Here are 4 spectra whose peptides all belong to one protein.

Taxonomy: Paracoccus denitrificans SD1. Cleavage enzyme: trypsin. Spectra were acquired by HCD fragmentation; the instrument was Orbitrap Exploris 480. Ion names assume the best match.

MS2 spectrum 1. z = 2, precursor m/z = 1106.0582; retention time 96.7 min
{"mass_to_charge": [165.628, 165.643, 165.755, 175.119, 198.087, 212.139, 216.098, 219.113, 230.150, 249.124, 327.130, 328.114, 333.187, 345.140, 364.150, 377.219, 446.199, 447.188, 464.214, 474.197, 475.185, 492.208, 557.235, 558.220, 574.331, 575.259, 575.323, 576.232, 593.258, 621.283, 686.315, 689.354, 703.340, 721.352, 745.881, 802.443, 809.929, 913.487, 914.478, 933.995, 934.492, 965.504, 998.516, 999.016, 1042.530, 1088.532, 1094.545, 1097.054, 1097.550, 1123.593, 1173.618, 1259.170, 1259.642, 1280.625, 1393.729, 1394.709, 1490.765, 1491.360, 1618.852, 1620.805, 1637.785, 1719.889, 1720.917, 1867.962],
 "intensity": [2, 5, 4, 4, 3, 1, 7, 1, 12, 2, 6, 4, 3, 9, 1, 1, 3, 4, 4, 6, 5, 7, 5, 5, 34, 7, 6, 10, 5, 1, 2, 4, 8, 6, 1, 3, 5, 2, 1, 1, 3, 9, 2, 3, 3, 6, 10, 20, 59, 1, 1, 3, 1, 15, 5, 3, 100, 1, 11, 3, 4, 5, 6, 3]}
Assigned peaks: 175.119 is y1; 198.087 is b2-H2O; 212.139 is internal TK-H2O; 216.098 is b2; 230.150 is internal TK; 249.124 is internal FT; 327.130 is b3-H2O; 328.114 is b3-NH3; 333.187 is y3; 345.140 is b3; 364.150 is internal SEF; 377.219 is internal FTK; 464.214 is a4; 474.197 is b4-H2O; 475.185 is b4-NH3; 492.208 is b4; 574.331 is y6; 576.232 is b5-NH3; 593.258 is b5; 689.354 is y7; 703.340 is b6-H2O; 721.352 is b6; 745.881 is y13^2; 802.443 is y8; 809.929 is y14^2; 913.487 is b8-H2O; 933.995 is y16^2; 934.492 is y16^2 isotope; 965.504 is y9; 998.516 is y17^2; 999.016 is y17^2 isotope; 1094.545 is y10; 1097.054 is p-H2O^2; 1097.550 is p-NH3^2; 1280.625 is y11; 1490.765 is y13; 1618.852 is y14; 1637.785 is b13; 1719.889 is y15
Potential peptides:
  QSEFTKPIWEYLDGAIGTR [secure, 99%]

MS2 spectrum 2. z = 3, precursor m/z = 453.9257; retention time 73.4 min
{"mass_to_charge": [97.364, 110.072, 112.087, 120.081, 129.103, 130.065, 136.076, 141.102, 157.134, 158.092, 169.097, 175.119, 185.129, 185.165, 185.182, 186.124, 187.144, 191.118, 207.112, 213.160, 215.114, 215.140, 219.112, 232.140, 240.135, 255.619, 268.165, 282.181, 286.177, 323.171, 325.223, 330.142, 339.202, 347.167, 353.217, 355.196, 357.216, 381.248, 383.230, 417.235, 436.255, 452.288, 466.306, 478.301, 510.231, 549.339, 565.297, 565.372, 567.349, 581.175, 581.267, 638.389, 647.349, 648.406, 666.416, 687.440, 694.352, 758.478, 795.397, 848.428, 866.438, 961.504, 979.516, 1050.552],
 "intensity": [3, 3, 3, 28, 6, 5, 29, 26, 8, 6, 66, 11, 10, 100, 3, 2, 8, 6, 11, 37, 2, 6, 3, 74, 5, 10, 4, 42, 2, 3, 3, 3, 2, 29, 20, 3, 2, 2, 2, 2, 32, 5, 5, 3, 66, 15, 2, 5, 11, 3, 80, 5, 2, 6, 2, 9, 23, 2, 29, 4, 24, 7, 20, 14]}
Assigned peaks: 112.087 is Imm-R-NH3; 136.076 is Imm-Y; 141.102 is internal PA-CO; 157.134 is internal AL-CO; 158.092 is y1-NH3; 169.097 is internal PA; 175.119 is y1; 185.129 is internal AL; 185.165 is a2; 187.144 is internal TL-CO; 213.160 is b2; 215.114 is y2-NH3; 215.140 is internal TL; 232.140 is y2; 255.619 is y4^2; 268.165 is internal VPA; 282.181 is internal PAL; 286.177 is internal LAT; 330.142 is y3-NH3; 347.167 is y3; 353.217 is internal PALA; 357.216 is internal ALAT; 381.248 is b4; 510.231 is y4; 565.297 is y11-H2O^2; 565.372 is b6; 567.349 is internal PALATL; 581.267 is y5; 648.406 is b7-H2O; 666.416 is b7; 694.352 is y6; 795.397 is y7; 848.428 is y8-H2O; 866.438 is y8; 961.504 is y9-H2O; 979.516 is y9; 1050.552 is y10
Potential peptides:
  IVPALATLAYDGR [secure, 99%]

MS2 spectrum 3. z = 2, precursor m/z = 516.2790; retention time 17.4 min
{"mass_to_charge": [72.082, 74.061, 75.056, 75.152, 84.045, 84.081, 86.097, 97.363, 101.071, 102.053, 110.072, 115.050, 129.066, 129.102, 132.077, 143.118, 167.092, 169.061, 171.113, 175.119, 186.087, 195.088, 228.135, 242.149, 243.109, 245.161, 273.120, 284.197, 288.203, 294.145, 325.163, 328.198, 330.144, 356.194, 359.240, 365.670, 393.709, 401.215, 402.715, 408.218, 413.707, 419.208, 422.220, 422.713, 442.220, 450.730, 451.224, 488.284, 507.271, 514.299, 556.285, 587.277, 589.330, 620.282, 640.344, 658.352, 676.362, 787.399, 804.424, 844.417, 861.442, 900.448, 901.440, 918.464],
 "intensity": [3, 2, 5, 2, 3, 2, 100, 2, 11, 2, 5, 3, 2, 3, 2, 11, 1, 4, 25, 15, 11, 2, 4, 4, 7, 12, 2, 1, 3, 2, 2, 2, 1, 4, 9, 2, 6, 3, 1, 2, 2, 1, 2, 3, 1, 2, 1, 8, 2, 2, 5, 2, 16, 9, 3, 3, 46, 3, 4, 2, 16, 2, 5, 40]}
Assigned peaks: 74.061 is Imm-T; 84.045 is Imm-E-H2O; 86.097 is Imm-L/I; 101.071 is Imm-Q; 115.050 is internal GG; 143.118 is a2; 171.113 is b2; 175.119 is y1; 186.087 is internal GQ; 228.135 is b3; 243.109 is internal GGQ; 273.120 is internal GQS; 288.203 is y2; 328.198 is a4; 356.194 is b4; 359.240 is y3; 393.709 is y7-H2O^2; 402.715 is y7^2; 422.220 is y8-H2O^2; 422.713 is y8-NH3^2; 450.730 is y9-H2O^2; 451.224 is y9-NH3^2; 488.284 is y4; 507.271 is p-H2O^2; 589.330 is y5; 658.352 is y6-H2O; 676.362 is y6; 787.399 is y7-NH3; 804.424 is y7; 844.417 is y8-NH3; 861.442 is y8; 900.448 is y9-H2O; 901.440 is y9-NH3; 918.464 is y9
Potential peptides:
  LGGQSTEAIR [secure, 99%]

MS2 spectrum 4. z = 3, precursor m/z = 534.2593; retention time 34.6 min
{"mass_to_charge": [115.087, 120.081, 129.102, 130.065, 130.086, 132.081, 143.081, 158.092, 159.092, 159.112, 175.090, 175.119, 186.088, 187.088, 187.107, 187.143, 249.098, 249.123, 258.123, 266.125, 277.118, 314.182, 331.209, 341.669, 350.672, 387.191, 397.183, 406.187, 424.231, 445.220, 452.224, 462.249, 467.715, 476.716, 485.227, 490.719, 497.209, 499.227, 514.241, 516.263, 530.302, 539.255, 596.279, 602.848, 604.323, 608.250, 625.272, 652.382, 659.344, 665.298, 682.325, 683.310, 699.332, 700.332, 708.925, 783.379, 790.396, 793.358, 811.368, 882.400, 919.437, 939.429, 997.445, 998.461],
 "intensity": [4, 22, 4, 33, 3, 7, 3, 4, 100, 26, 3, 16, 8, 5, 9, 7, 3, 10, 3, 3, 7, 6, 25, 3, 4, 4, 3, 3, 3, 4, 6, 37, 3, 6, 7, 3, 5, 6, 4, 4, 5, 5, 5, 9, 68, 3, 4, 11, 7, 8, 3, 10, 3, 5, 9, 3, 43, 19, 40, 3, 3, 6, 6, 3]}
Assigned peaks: 115.087 is internal AA-CO; 143.081 is internal AA; 158.092 is y1-NH3; 159.092 is Imm-W; 159.112 is a2; 175.119 is y1; 187.107 is b2; 258.123 is internal WA; 266.125 is internal QH; 314.182 is y3-NH3; 331.209 is y3; 387.191 is y7-NH3^2; 397.183 is b8-H2O^2; 406.187 is b8^2; 424.231 is a4; 445.220 is y4-NH3; 452.224 is b4; 462.249 is y4; 490.719 is b9-NH3^2; 499.227 is b9^2; 516.263 is y5-NH3; 539.255 is b5; 596.279 is b6; 604.323 is y6; 665.298 is b7-H2O; 683.310 is b7; 790.396 is y7; 793.358 is b8-H2O; 811.368 is b8; 997.445 is b9
Potential peptides:
  SVQHSGSQWAAMGVR [secure, 99%]

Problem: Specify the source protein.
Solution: Lytic murein transglycosylase (Pden_2510, A1B503).

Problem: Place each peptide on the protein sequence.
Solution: QSEFTKPIWEYLDGAIGTR (93-111), IVPALATLAYDGR (159-171), SVQHSGSQWAAMGVR (275-289), LGGQSTEAIR (384-393).

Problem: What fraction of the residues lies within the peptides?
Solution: Of 417 residues, they cover 57 (14%).